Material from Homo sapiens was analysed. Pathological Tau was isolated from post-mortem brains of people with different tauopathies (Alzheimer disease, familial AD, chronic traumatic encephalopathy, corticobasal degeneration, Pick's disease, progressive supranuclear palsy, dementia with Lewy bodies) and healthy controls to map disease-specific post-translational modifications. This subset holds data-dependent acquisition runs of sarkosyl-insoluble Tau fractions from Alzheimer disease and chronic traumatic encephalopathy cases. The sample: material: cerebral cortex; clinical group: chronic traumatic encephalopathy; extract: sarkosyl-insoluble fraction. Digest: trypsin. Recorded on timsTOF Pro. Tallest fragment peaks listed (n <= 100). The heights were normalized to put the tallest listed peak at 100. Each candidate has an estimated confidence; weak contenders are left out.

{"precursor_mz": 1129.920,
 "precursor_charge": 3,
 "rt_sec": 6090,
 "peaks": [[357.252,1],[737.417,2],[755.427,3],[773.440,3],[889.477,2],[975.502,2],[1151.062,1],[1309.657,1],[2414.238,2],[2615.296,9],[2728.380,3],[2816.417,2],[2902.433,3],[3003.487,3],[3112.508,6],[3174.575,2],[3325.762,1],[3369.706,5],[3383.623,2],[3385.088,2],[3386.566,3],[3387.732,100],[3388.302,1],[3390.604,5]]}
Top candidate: LTGLTSSIPEM(+15.99)ILGHLFSQEELSGNSELIQK (uncertain, 60%)
Peaks accounted for: parent = 3387.732; y23 = 2615.296; b8 = 773.440; y26 = 2902.433; b8-H2O = 755.427; y24 = 2728.380; y27 = 3003.487; y9 = 975.502